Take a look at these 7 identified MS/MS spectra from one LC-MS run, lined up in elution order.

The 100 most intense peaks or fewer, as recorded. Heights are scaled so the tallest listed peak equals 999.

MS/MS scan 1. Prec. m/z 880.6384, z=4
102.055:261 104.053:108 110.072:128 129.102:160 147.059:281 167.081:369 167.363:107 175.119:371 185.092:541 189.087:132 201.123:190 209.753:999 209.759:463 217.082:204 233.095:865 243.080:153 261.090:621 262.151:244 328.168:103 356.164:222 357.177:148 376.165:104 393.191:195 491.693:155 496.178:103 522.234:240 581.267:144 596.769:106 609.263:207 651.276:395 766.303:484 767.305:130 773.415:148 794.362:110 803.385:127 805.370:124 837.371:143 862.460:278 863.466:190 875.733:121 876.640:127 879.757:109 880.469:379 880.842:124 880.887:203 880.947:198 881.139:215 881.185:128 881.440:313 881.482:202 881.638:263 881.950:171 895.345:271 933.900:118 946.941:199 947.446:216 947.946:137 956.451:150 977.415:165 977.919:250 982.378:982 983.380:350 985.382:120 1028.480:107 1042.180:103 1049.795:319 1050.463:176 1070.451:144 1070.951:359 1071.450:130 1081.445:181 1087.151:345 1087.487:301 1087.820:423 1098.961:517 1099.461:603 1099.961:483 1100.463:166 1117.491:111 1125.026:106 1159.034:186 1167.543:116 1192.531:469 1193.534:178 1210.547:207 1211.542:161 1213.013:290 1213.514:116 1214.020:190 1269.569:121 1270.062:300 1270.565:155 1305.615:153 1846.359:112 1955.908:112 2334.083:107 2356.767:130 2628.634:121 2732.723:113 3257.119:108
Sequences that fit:
#1 EMIDDGAHIIDIGGESTRPGAEC[+71.0371]VSEDEEMSR | 90%
From protein: Dihydropteroate synthase (sul, P28822)
Assignments:
175.119 y1 +R
262.151 y2 +S
393.191 y3 +M
522.234 y4 +E
651.276 y5 +E
766.303 y6 +D
895.345 y7 +E
982.378 y8 +S
491.693 y8²⁺
1081.445 y9 +V
933.900 y16²⁺
977.415 y17²⁺ +S
1070.451 y19²⁺ +GE
1098.961 y20²⁺ +G
1213.013 y22²⁺ +DI
1087.151 y30³⁺
261.090 b2 +EM
1210.547 b11
875.733 b25³⁺
376.165 y3-NH3
243.080 b2-H2O
356.164 b3-H2O
1192.531 b11-H2O
596.769 b11-H2O²⁺
1305.615 b12-H2O
946.941 b18-H2O²⁺
102.055 a1
233.095 a2
189.087 int ST
217.082 int ES
357.177 int IGGE
104.053 M immonium
110.072 H immonium
767.305 y6 isotope
947.446 b18-H2O²⁺ isotope
947.946 b18-H2O²⁺ 2nd isotope
977.919 y17²⁺ isotope
983.380 y8 isotope
1070.951 y19²⁺ isotope
1071.450 y19²⁺ 2nd isotope
1087.487 y30³⁺ isotope
1087.820 y30³⁺ 2nd isotope
1099.461 y20²⁺ isotope
1099.961 y20²⁺ 2nd isotope
1100.463 y20²⁺ 3rd isotope
1193.534 b11-H2O isotope
1211.542 b11 isotope
1213.514 y22²⁺ isotope
1214.020 y22²⁺ 2nd isotope

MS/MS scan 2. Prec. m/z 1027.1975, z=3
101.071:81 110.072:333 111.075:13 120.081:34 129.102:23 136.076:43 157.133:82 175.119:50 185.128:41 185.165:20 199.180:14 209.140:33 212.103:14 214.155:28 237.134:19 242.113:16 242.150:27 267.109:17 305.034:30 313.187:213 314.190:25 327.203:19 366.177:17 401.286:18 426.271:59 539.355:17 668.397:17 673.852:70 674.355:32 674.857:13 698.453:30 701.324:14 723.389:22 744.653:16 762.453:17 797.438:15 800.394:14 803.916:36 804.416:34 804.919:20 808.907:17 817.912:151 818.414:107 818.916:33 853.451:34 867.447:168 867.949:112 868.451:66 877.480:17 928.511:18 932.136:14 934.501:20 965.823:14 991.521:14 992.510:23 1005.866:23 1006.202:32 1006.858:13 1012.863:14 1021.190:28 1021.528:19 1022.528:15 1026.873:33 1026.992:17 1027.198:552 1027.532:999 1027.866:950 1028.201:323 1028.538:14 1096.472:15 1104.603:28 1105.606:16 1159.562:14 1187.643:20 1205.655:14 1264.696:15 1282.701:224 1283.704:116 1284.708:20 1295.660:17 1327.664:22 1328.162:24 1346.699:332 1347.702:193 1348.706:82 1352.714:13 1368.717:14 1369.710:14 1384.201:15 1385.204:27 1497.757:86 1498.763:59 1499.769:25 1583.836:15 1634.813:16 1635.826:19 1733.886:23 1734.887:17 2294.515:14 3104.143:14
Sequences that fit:
#1 ALQILEEHGLTYEHVPSGIDDM[Oxidation]TIILR | 99%
Mass error: +0.4 ppm; From protein: Aspartokinase 3 (yclM, P94417); Order taken from the database: A1-L2, P16-I19, M22-I24
Assignments:
175.119 y1 +R
401.286 y3 +IL
762.453 y6 +M[Oxidation]TI
877.480 y7 +D
992.510 y8 +D
1346.699 y12
673.852 y12²⁺
723.389 y13²⁺ +V
1327.664 y23²⁺
1384.201 y24²⁺ +I
965.823 y25³⁺ +Q
185.128 b2 +AL
313.187 b3 +Q
426.271 b4 +I
539.355 b5 +L
668.397 b6 +E
797.438 b7 +E
934.501 b8 +H
991.521 b9 +G
1104.603 b10 +L
1205.655 b11 +T
1368.717 b12 +Y
1497.757 b13 +E
1634.813 b14 +H
817.912 b14²⁺
1733.886 b15 +V
867.447 b15²⁺
1159.562 b21²⁺
698.453 y6-CH4SO
928.511 y8-CH4SO
1282.701 y12-CH4SO
1295.660 y23-CH4SO²⁺
1187.643 b11-H2O
808.907 b14-H2O²⁺
157.133 a2
1005.866 parent-CH4SO³⁺
1021.190 parent-H2O³⁺
1027.198 parent³⁺
209.140 int HV-CO
214.155 int LQ-CO
237.134 int HV
242.113 int PSG
242.150 int LQ
267.109 int EH
366.177 int EHV
101.071 Q immonium
110.072 H immonium
136.076 Y immonium
111.075 H immonium isotope
314.190 b3 isotope
674.355 y12²⁺ isotope
674.857 y12²⁺ 2nd isotope
818.414 b14²⁺ isotope
818.916 b14²⁺ 2nd isotope
867.949 b15²⁺ isotope
868.451 b15²⁺ 2nd isotope
1006.202 parent-CH4SO³⁺ isotope
1021.528 parent-H2O³⁺ isotope
1027.532 parent³⁺ isotope
1027.866 parent³⁺ 2nd isotope
1028.201 parent³⁺ 3rd isotope
1105.606 b10 isotope
1283.704 y12-CH4SO isotope
1284.708 y12-CH4SO 2nd isotope
1328.162 y23²⁺ isotope
1347.702 y12 isotope
1348.706 y12 2nd isotope
1369.710 b12 isotope
1498.763 b13 isotope
1499.769 b13 2nd isotope
1635.826 b14 isotope
1734.887 b15 isotope

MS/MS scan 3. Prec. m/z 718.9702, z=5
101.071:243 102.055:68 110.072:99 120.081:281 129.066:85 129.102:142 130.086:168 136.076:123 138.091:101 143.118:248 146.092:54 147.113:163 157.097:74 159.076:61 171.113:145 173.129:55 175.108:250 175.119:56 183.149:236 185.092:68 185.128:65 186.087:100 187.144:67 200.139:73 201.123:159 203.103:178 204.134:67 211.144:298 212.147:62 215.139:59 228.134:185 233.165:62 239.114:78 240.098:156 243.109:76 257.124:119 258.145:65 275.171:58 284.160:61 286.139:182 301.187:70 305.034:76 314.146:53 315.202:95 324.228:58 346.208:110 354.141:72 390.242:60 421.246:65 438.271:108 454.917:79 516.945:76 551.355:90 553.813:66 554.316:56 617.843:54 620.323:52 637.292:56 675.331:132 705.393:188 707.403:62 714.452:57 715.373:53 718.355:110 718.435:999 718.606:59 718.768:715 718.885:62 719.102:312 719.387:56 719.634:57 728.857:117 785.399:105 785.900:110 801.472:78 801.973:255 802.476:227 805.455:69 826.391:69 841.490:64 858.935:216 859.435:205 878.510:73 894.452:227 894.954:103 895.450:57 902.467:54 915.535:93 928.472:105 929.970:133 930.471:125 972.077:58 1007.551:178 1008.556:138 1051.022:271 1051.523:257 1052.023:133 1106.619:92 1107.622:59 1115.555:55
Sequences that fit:
#1 TTVALHAIAEVQQQGGQAAFIDAEHALDPVYAQK | 99%
Mass error: -0.5 ppm; From protein: Protein RecA (recA, P16971); Order taken from the database: V3-A9, G15-Q17, D22-D28, P29-Y31
Assignments:
147.113 y1 +K
275.171 y2 +Q
138.091 y2²⁺
346.208 y3 +A
705.393 y6 +PVY
728.857 y13²⁺
785.399 y14²⁺ +I
858.935 y15²⁺ +F
894.452 y16²⁺ +A
929.970 y17²⁺ +A
1051.022 y20²⁺ +GGQ
203.103 b2 +TT
878.510 b9
1007.551 b10 +E
1106.619 b11 +V
553.813 b11²⁺
617.843 b12²⁺ +Q
902.467 b18²⁺
129.102 y1-H2O
130.086 y1-NH3
258.145 y2-NH3
185.092 b2-H2O
284.160 b3-H2O
175.108 a2
715.373 parent-H2O⁵⁺
143.118 int VA-CO
171.113 int VA
173.129 int TV-CO
185.128 int AL
186.087 int QG
200.139 int VQ-CO
201.123 int TV
228.134 int VQ
243.109 int QGG
257.124 int QQ
314.146 int QQG
101.071 Q immonium
102.055 E immonium
110.072 H immonium
120.081 F immonium
136.076 Y immonium
554.316 b11²⁺ isotope
785.900 y14²⁺ isotope
859.435 y15²⁺ isotope
894.954 y16²⁺ isotope
895.450 y16²⁺ 2nd isotope
930.471 y17²⁺ isotope
1008.556 b10 isotope
1051.523 y20²⁺ isotope
1052.023 y20²⁺ 2nd isotope
1107.622 b11 isotope

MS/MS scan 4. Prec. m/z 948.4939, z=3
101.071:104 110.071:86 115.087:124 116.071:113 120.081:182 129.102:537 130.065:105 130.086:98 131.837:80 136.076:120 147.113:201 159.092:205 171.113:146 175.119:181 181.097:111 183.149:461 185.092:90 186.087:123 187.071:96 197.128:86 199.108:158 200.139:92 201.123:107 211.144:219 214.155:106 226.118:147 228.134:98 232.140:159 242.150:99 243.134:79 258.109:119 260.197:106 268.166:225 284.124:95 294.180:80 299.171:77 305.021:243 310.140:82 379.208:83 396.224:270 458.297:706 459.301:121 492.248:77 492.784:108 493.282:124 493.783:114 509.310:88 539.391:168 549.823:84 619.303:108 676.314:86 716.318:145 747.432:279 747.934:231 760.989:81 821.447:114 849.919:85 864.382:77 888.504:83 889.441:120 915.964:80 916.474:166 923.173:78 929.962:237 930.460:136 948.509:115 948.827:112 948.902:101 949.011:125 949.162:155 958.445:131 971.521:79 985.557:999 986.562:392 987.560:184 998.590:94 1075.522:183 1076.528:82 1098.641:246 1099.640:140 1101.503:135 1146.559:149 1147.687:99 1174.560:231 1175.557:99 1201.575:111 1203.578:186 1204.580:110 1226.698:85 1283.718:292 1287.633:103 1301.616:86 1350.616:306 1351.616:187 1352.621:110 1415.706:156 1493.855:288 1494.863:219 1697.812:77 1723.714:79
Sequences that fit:
#1 KFQAGELDWAGM[Oxidation]PLGQLPTESLPTLK | 99%
Mass error: +0.8 ppm; From protein: Oligopeptide-binding protein OppA (oppA, P24141); Order taken from the database: K1-D8, P13-L14, T19-L22, P23-T24
Assignments:
147.113 y1 +K
260.197 y2 +L
458.297 y4 +PT
888.504 y8
985.557 y9 +P
493.282 y9²⁺
1098.641 y10 +L
549.823 y10²⁺
1226.698 y11 +Q
1283.718 y12 +G
1493.855 y14 +PL
747.432 y14²⁺
889.441 b8
1075.522 b9 +W
1146.559 b10 +A
1203.578 b11 +G
1350.616 b12 +M[Oxidation]
929.962 b17²⁺
129.102 y1-H2O
130.086 y1-NH3
258.109 int AGE
268.166 int PLG
299.171 int LGQ
396.224 int PLGQ
509.310 int PLGQL
101.071 Q immonium
120.081 F immonium
159.092 W immonium
459.301 y4 isotope
493.783 y9²⁺ isotope
747.934 y14²⁺ isotope
930.460 b17²⁺ isotope
986.562 y9 isotope
987.560 y9 2nd isotope
1076.528 b9 isotope
1099.640 y10 isotope
1204.580 b11 isotope
1351.616 b12 isotope
1352.621 b12 2nd isotope
1494.863 y14 isotope

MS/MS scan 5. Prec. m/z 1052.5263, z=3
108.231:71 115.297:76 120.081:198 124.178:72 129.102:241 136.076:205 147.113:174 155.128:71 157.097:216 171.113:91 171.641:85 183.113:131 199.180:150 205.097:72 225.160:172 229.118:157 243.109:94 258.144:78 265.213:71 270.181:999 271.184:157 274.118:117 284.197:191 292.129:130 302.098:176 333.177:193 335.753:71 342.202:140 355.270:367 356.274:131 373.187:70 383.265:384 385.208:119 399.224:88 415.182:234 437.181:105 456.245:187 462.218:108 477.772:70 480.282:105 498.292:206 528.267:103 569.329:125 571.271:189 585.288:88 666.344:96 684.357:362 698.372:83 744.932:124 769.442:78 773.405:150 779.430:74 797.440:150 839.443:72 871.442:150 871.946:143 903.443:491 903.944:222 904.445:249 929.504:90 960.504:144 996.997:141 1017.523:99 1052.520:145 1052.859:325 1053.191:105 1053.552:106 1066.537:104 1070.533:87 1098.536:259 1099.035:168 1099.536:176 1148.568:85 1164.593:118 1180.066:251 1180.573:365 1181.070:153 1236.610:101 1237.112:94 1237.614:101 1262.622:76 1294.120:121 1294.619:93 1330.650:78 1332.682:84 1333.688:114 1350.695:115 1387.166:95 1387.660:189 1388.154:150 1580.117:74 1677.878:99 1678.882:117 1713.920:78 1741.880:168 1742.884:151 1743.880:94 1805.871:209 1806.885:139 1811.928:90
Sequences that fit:
#1 VGLIDADIYGFSVPDM[Oxidation]M[Oxidation]GITVRPTIEGEK | 99%
Mass error: +0.1 ppm; From protein: Iron-sulfur cluster carrier protein (salA, P50863); Order taken from the database: V1-G2, S12-V13, P14-V21, P23-I25, G27-E28
Assignments:
147.113 y1 +K
333.177 y3 +GE
462.218 y4 +E
773.405 y7 +PTI
929.504 y8 +R
1805.871 y16
903.443 y16²⁺
1098.536 y20²⁺
1180.066 y21²⁺ +Y
1236.610 y22²⁺ +I
1294.120 y23²⁺ +D
1387.166 y25²⁺ +DA
157.097 b2 +VG
270.181 b3 +L
383.265 b4 +I
498.292 b5 +D
569.329 b6 +A
684.357 b7 +D
797.440 b8 +I
960.504 b9 +Y
1017.523 b10 +G
1164.593 b11 +F
1350.695 b13 +SV
258.144 y2-H2O
1741.880 y16-CH4SO
871.442 y16-CH4SO²⁺
1066.537 y20-CH4SO²⁺
480.282 b5-H2O
666.344 b7-H2O
779.430 b8-H2O
1332.682 b13-H2O
129.102 a2
355.270 a4
769.442 a8
1052.520 parent³⁺
171.113 int GL
205.097 int GF
229.118 int ID
274.118 int GFS-H2O
284.197 int GLI
292.129 int GFS
302.098 int DAD
342.202 int LID
399.224 int GLID
415.182 int IDAD
120.081 F immonium
136.076 Y immonium
271.184 b3 isotope
356.274 a4 isotope
871.946 y16-CH4SO²⁺ isotope
903.944 y16²⁺ isotope
904.445 y16²⁺ 2nd isotope
1052.859 parent³⁺ isotope
1053.191 parent³⁺ 2nd isotope
1099.035 y20²⁺ isotope
1099.536 y20²⁺ 2nd isotope
1180.573 y21²⁺ isotope
1181.070 y21²⁺ 2nd isotope
1237.112 y22²⁺ isotope
1237.614 y22²⁺ 2nd isotope
1294.619 y23²⁺ isotope
1333.688 b13-H2O isotope
1387.660 y25²⁺ isotope
1388.154 y25²⁺ 2nd isotope
1742.884 y16-CH4SO isotope
1743.880 y16-CH4SO 2nd isotope
1806.885 y16 isotope

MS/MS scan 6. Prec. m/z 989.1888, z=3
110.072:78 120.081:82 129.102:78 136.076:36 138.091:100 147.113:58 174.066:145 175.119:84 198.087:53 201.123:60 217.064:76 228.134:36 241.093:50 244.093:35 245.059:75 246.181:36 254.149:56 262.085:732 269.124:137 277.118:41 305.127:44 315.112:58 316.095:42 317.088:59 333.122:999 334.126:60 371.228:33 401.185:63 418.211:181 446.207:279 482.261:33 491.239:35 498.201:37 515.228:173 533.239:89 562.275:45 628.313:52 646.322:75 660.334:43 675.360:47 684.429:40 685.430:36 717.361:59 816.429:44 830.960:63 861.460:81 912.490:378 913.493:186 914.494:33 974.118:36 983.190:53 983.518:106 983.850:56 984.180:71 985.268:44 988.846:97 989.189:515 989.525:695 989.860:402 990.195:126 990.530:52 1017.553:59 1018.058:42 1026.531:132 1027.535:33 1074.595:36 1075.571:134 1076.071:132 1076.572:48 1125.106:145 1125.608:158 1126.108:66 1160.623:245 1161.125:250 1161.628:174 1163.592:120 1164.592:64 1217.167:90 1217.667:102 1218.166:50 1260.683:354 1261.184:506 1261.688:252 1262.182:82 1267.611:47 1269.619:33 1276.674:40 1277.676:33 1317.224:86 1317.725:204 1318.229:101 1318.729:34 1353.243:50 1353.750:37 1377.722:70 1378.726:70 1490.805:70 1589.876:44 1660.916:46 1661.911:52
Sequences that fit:
#1 M[Oxidation]NAISLAVDQFVAVLTIHNPPANALSSR | 99%
Mass error: -1.5 ppm; From protein: Probable enoyl-CoA hydratase (fadB, P94549); Order taken from the database: M1-N2, D9-V12, P20-S27
Assignments:
175.119 y1 +R
912.490 y9
1026.531 y10 +N
1163.592 y11 +H
1276.674 y12 +I
1377.722 y13 +T
1490.805 y14 +L
1589.876 y15 +V
1660.916 y16 +A
830.960 y16²⁺
1075.571 y20²⁺
1125.106 y21²⁺ +V
1160.623 y22²⁺ +A
1217.167 y23²⁺ +L
1260.683 y24²⁺ +S
1317.224 y25²⁺ +I
262.085 b2 +M[Oxidation]N
333.122 b3 +A
446.207 b4 +I
533.239 b5 +S
646.322 b6 +L
717.361 b7 +A
816.429 b8 +V
198.087 b2-CH4SO
245.059 b2-NH3
269.124 b3-CH4SO
315.112 b3-H2O
316.095 b3-NH3
515.228 b5-H2O
628.313 b6-H2O
305.127 a3
418.211 a4
983.190 parent-H2O³⁺
983.518 parent-NH3³⁺
989.189 parent³⁺
201.123 int IS
244.093 int DQ
371.228 int SLAV
110.072 H immonium
120.081 F immonium
334.126 b3 isotope
913.493 y9 isotope
914.494 y9 2nd isotope
983.850 parent-NH3³⁺ isotope
984.180 parent-NH3³⁺ 2nd isotope
989.525 parent³⁺ isotope
989.860 parent³⁺ 2nd isotope
990.195 parent³⁺ 3rd isotope
1027.535 y10 isotope
1076.071 y20²⁺ isotope
1076.572 y20²⁺ 2nd isotope
1125.608 y21²⁺ isotope
1126.108 y21²⁺ 2nd isotope
1161.125 y22²⁺ isotope
1161.628 y22²⁺ 2nd isotope
1164.592 y11 isotope
1217.667 y23²⁺ isotope
1218.166 y23²⁺ 2nd isotope
1261.184 y24²⁺ isotope
1261.688 y24²⁺ 2nd isotope
1262.182 y24²⁺ 3rd isotope
1277.676 y12 isotope
1317.725 y25²⁺ isotope
1318.229 y25²⁺ 2nd isotope
1318.729 y25²⁺ 3rd isotope
1378.726 y13 isotope
1661.911 y16 isotope

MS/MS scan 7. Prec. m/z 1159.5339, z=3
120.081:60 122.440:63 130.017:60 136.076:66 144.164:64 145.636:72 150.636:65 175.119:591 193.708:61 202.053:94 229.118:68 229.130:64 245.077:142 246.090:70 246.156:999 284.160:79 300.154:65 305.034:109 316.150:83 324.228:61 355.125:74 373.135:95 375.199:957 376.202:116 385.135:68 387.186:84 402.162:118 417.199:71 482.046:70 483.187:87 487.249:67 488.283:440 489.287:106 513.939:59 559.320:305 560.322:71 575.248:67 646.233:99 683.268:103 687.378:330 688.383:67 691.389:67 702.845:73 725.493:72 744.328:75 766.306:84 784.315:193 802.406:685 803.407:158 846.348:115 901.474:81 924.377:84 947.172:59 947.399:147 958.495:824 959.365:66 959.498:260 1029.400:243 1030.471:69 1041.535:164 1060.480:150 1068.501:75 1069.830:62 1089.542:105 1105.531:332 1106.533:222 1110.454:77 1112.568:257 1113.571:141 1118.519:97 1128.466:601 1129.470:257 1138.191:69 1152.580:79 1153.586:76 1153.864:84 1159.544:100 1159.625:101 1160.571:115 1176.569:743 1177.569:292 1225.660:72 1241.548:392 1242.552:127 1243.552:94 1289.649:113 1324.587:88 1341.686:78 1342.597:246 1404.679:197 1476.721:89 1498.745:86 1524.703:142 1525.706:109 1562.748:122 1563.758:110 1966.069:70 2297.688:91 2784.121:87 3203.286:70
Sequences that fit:
#1 YGFDAETC[+71.0371]AVLTSIDEQSADIAM[+15.9949]GVDQALEAR | 90%
From protein: S-adenosylmethionine synthase (metK, P54419)
Assignments:
175.119 y1 +R
246.156 y2 +A
375.199 y3 +E
488.283 y4 +L
559.320 y5 +A
687.378 y6 +Q
802.406 y7 +D
901.474 y8 +V
958.495 y9 +G
1105.531 y10 +M[+15.9949]
1176.569 y11 +A
1289.649 y12 +I
1404.679 y13 +D
702.845 y13²⁺
1562.748 y15 +SA
1118.519 y21²⁺
483.187 b4
683.268 b6 +AE
784.315 b7 +T
1029.400 b9 +C[+71.0371]A
1128.466 b10 +V
1241.548 b11 +L
1342.597 b12 +T
229.130 y2-NH3
1041.535 y10-CH4SO
1112.568 y11-CH4SO
1225.660 y12-CH4SO
1498.745 y15-CH4SO
766.306 b7-H2O
1110.454 b10-H2O
1324.587 b12-H2O
1524.703 b14-H2O
1153.864 parent-NH3³⁺
229.118 int ID
245.077 int DE
246.090 int C[+71.0371]A
300.154 int ADI
316.150 int SID
355.125 int DEQ-H2O
373.135 int DEQ
387.186 int SADI
402.162 int QSAD
417.199 int TSID
120.081 F immonium
136.076 Y immonium
376.202 y3 isotope
489.287 y4 isotope
560.322 y5 isotope
688.383 y6 isotope
803.407 y7 isotope
959.498 y9 isotope
1106.533 y10 isotope
1113.571 y11-CH4SO isotope
1129.470 b10 isotope
1177.569 y11 isotope
1242.552 b11 isotope
1243.552 b11 2nd isotope
1525.706 b14-H2O isotope
1563.758 y15 isotope

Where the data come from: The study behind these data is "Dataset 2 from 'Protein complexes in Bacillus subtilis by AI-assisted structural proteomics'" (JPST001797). Biological source: Bacillus subtilis subsp. subtilis str. 168. In-cell DSSO crosslinking, lysis, insoluble debris fraction, tryptic digestion, SCX enrichment/fractionation then peptide SEC; LC-MS/MS on Q Exactive HF with Ultimate 3000 UHPLC. Sample conditions: strain: 168; material: cell debris (insoluble fraction); treatment: in-cell crosslinking with DSSO; fraction: SCX 7, SEC 7. Protein digestion was performed with trypsin. Instrument = Q Exactive HF.